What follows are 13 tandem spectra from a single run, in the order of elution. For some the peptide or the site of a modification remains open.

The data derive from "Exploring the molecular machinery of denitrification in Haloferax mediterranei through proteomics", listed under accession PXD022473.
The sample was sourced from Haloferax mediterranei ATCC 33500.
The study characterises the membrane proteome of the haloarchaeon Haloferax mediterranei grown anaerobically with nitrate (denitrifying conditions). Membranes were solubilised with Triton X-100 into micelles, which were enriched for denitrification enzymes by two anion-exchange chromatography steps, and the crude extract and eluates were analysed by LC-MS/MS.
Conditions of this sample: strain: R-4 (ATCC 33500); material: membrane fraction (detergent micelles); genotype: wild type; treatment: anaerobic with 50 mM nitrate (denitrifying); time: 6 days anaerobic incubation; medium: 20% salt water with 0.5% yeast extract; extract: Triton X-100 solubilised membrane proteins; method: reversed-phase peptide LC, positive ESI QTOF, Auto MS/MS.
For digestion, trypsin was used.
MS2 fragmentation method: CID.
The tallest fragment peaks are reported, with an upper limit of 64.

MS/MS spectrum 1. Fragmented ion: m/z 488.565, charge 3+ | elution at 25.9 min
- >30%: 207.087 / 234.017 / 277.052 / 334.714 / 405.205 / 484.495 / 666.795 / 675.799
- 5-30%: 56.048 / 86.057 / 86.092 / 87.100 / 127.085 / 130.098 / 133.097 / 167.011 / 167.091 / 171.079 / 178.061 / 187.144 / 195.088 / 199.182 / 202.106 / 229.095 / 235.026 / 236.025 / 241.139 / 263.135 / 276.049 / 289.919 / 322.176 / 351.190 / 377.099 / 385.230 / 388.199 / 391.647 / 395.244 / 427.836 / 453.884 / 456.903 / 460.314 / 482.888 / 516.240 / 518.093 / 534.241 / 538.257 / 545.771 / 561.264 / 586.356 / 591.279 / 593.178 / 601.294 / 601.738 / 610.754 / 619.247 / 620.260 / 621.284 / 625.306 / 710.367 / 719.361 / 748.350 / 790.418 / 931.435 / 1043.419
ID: LLGHSYGDSETER - high, 90%
Assignments:
675.799 y12^2
405.205 y3
666.795 y12-18^2
610.754 y11-17^2
619.247 y11^2
482.888 precursor-17^3
516.240 y4-18
1043.419 y9
199.182 a2
621.284 y5
534.241 y4
710.367 b7-18

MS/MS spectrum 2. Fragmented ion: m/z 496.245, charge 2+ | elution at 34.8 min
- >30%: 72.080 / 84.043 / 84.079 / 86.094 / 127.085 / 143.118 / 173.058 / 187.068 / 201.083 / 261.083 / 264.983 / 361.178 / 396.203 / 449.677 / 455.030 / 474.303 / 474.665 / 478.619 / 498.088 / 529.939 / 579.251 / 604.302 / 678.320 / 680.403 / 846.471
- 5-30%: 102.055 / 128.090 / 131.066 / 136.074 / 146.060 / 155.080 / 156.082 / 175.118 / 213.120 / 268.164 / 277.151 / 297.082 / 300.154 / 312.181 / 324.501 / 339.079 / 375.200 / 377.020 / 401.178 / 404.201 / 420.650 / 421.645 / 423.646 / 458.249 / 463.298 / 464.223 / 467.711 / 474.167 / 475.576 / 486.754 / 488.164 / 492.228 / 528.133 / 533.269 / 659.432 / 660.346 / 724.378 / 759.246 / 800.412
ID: AEIVSMGER - very high, 99%
Assignments:
678.320 y6
579.251 y5
72.080 imm(V)
86.094 imm(L/I)
201.083 b2
361.178 y3
84.043 imm(E-18)
396.203 y7^2
175.118 y1
492.228 y4
102.055 imm(E)

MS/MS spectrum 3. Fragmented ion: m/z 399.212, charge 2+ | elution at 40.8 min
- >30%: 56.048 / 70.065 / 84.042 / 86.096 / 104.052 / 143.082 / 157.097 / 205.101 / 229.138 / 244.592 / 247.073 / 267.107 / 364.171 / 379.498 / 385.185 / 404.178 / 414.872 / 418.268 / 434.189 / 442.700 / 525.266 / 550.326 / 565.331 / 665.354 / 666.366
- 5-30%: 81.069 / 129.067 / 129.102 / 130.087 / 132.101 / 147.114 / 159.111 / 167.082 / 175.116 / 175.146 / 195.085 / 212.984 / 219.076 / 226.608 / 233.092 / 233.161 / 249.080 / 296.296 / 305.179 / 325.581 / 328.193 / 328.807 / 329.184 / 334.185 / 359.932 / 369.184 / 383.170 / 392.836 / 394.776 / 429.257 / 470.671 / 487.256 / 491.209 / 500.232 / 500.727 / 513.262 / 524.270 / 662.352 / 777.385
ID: TMFLASK - high, 90%
Assignments:
104.052 imm(M)
205.101 a2
565.331 y5
86.096 imm(L/I)
418.268 y4
305.179 y3
233.092 b2
147.114 y1
130.087 y1-17
129.102 y1-18

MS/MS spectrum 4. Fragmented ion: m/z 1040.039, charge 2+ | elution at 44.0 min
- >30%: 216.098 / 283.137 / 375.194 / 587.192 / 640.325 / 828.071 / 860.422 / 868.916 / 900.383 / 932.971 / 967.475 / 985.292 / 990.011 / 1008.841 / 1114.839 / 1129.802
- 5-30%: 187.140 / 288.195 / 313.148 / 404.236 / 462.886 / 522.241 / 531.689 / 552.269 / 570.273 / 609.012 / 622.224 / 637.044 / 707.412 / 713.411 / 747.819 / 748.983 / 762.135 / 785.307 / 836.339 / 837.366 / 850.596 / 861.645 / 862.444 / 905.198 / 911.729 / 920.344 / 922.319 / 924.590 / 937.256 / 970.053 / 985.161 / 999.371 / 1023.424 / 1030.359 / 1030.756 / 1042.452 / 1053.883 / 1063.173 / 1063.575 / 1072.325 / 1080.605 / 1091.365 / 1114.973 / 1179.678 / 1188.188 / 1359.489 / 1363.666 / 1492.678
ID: TIPEEGTGDVPARPQGVVEK - low, 60%
Assignments:
932.971 y18^2
900.383 b9
570.273 b5
552.269 b5-18
1179.678 y11
1080.605 y10
1063.575 y10-17
187.140 a2

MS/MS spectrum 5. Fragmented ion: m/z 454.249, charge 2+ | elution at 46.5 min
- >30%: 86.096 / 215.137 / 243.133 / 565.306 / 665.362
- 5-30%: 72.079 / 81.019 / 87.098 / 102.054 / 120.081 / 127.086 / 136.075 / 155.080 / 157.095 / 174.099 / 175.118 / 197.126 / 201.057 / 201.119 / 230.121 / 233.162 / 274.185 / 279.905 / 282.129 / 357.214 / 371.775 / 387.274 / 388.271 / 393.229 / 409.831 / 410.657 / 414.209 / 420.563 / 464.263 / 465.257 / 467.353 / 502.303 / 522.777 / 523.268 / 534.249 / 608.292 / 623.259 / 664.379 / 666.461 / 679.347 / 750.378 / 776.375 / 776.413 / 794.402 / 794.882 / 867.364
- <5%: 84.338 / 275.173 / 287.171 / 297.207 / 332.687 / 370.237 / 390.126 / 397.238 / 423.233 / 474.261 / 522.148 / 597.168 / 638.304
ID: IEYDLVR - very high, 99%
Assignments:
86.096 imm(L/I)
665.362 y5
243.133 b2
215.137 a2
175.118 y1
794.402 y6
87.098 imm(L/I) 13C
72.079 imm(V)
136.075 imm(Y)
387.274 y3
102.054 imm(E)
502.303 y4
274.185 y2

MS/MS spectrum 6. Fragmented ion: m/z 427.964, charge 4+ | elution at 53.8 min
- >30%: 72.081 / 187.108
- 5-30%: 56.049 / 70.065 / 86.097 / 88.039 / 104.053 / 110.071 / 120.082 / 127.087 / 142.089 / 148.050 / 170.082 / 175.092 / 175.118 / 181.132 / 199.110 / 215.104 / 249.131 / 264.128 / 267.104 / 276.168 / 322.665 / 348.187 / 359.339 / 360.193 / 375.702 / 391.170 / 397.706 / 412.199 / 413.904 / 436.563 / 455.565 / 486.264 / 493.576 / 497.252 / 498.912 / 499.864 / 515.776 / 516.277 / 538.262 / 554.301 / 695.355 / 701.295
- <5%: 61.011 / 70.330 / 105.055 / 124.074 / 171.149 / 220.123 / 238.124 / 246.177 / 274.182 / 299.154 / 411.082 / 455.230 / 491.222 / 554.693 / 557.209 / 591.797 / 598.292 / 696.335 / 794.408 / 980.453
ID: DVMGFEHVVPTHQGR - high, 90%
Assignments:
187.108 a2
72.081 imm(V)
104.053 imm(M)
498.912 y13^3
215.104 b2
695.355 y6
70.065 imm(P)
88.039 a1
249.131 y4^2
110.071 imm(H)
175.118 y1
348.187 y6^2
497.252 y4
120.082 imm(F)
515.776 y9^2
360.193 y3
794.408 y7
455.230 y12^3
598.292 y5

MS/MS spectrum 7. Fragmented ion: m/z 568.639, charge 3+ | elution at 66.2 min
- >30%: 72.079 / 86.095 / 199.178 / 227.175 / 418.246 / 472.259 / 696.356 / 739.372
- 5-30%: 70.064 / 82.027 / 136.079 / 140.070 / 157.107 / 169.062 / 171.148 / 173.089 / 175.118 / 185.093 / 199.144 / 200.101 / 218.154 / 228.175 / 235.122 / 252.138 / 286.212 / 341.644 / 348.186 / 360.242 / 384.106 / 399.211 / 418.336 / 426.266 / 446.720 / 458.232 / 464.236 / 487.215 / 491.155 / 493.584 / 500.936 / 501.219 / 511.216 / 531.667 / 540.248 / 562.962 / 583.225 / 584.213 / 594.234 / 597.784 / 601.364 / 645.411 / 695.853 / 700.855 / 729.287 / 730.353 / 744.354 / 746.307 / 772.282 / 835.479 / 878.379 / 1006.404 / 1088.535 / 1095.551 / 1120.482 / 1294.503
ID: LLSPVEDDPHELLAR - high, 90%
Assignments:
86.095 imm(L/I)
418.246 y7^2
199.178 a2
227.175 b2
739.372 y13^2
72.079 imm(V)
70.064 imm(P)
464.236 y12^3
175.118 y1
835.479 y7
157.107 y1-18
597.784 y10^2
695.853 y12^2
286.212 a3
185.093 SP internal
562.962 precursor-17^3
730.353 y13-18^2
601.364 y5

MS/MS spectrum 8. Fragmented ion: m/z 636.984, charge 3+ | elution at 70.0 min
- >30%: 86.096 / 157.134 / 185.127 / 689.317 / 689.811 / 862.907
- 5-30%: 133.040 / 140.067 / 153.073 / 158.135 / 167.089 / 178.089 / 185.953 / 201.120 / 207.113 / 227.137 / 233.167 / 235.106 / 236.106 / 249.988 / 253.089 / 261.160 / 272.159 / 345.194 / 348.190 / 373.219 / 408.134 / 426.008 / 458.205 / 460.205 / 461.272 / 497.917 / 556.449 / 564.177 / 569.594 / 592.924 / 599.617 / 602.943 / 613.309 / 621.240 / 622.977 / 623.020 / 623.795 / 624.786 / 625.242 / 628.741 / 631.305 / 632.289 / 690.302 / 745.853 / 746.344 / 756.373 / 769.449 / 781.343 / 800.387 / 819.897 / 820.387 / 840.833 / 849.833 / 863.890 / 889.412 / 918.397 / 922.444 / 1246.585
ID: LASFLMGATVHDTTTGMR - high, 90%
Assignments:
185.127 b2
86.096 imm(L/I)
689.317 y13^2
862.907 y16^2
157.134 a2
745.853 y14^2
348.190 SFL internal
207.113 SF-28 internal
272.159 b3
623.795 y12^2
631.305 precursor-17^3
235.106 SF internal
918.397 y8
781.343 y7
261.160 FL internal
1246.585 y12
889.412 y17-18^2
613.309 b12-18^2

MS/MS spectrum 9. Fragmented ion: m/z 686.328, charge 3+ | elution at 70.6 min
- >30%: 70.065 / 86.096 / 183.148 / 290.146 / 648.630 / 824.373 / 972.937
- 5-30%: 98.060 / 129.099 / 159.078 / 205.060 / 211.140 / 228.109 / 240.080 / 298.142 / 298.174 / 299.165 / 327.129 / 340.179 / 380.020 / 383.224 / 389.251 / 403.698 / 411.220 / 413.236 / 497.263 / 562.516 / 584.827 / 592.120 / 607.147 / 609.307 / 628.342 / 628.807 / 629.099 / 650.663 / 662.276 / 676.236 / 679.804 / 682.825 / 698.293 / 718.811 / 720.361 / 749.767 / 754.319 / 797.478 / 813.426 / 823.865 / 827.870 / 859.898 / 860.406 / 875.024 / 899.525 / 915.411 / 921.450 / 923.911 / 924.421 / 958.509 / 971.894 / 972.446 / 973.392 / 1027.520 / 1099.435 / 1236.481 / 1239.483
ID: LPEAPISIHEESWYDDR - very high, 99%
Assignments:
86.096 imm(L/I)
183.148 a2
648.630 y16^3
70.065 imm(P)
290.146 y2
298.142 PEA internal
924.421 y15^2 13C
823.865 y13^2
754.319 y5
1236.481 y9
915.411 y15-17^2
972.446 y16^2
411.220 b4
923.911 y15^2
298.174 PIS internal
1099.435 y8
718.811 y11^2

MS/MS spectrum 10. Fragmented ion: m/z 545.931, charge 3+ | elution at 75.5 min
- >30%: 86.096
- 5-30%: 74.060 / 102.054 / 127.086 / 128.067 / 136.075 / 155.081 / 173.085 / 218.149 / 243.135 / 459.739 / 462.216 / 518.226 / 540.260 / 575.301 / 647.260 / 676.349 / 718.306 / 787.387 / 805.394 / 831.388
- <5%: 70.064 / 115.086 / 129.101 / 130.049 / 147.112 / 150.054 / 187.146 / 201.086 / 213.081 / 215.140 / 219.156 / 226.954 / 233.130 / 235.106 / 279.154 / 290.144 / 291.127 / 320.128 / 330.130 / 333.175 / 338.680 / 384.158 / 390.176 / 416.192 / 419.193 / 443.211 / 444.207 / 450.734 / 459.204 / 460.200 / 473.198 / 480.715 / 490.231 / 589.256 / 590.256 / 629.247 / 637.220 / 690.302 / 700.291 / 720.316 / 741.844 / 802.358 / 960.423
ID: GPYAEEAIETLEDAK - very high, 99%
Assignments:
86.096 imm(L/I)
718.306 b7
676.349 y6
805.394 y7
218.149 y2
102.054 imm(E)
462.216 y4
127.086 a2
155.081 b2
831.388 b8
540.260 precursor-17^3
74.060 y1^2
575.301 y5
243.135 IE internal
136.075 imm(Y)
647.260 b6
459.739 y8^2
518.226 b5
787.387 y7-18
444.207 y4-18
690.302 a7
330.130 AEE internal
700.291 b7-18
490.231 a5
338.680 y6^2
450.734 y8-18^2
215.140 TL internal
279.154 y5-18^2
235.106 YA internal
147.112 y1
129.101 y1-18
629.247 b6-18
333.175 y3
960.423 b9
459.204 TLED internal
443.211 EEAI internal
70.064 imm(P)
201.086 AE internal

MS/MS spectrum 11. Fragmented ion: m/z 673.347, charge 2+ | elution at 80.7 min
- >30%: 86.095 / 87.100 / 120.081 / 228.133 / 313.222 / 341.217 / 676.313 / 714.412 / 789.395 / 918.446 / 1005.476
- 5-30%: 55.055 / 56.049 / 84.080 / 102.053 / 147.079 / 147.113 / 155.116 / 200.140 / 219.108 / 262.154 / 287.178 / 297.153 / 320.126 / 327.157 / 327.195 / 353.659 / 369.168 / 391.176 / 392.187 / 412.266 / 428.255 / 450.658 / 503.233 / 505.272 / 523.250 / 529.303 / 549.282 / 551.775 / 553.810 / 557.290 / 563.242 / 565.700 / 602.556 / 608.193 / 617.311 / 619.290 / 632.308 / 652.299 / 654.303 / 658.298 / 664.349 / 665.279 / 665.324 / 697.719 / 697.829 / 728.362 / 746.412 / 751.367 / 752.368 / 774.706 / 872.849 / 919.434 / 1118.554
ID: GGILSELGDLDEK - very high, 99%
Assignments:
86.095 imm(L/I)
228.133 b3
1005.476 y9
676.313 y6
313.222 a4
341.217 b4
789.395 y7
918.446 y8
1118.554 y10
619.290 y5
391.176 y3
428.255 b5
503.233 y9^2
200.140 a3
147.113 y1
84.080 imm(K-17)
658.298 y6-18
557.290 b6

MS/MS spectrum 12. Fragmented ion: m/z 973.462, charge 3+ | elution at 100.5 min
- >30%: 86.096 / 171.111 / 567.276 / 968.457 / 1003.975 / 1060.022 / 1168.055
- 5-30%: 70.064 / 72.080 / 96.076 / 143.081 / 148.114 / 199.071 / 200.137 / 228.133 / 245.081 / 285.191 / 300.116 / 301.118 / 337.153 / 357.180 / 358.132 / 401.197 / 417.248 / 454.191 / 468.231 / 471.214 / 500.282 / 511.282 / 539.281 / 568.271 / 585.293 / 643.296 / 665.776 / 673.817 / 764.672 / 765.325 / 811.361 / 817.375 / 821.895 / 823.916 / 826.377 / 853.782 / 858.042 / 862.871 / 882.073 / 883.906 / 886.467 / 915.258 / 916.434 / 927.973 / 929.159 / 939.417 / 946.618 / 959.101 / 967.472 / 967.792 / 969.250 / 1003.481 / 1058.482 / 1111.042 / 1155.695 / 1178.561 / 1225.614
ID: LGADNIDTIAGINPNYAFGKDEFGMFK - high, 90%
Assignments:
86.096 imm(L/I)
1168.055 y21^2
1003.975 y18^2 13C
1060.022 y19^2
567.276 b6-17
171.111 b2
1003.481 y18^2
454.191 b5-17
357.180 b4
1058.482 y9
967.792 precursor-17^3
70.064 imm(P)
967.472 precursor-18^3
471.214 b5
817.375 y14-17^2

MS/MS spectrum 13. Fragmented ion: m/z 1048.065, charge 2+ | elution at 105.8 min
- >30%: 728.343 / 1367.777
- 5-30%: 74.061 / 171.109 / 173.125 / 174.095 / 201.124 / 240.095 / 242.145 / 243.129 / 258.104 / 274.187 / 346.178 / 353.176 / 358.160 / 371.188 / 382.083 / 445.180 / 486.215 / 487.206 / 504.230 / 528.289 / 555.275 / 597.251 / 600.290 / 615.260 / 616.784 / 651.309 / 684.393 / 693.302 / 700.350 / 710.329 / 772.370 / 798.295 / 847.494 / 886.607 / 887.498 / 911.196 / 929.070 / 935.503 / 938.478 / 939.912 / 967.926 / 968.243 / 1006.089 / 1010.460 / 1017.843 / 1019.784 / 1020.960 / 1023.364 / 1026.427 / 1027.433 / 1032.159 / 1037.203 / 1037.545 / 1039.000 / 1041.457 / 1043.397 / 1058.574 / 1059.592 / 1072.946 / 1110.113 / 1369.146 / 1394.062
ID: EDIEQIPLVSGDELIGIVR - high, 90%
Assignments:
1367.777 y13
728.343 b6
615.260 b5
700.350 a6
710.329 b6-18
274.187 y2
1058.574 y10
1037.545 b9
358.160 b3
684.393 y13^2
486.215 DIEQ internal
597.251 b5-18
487.206 b4
938.478 b8
371.188 IEQ internal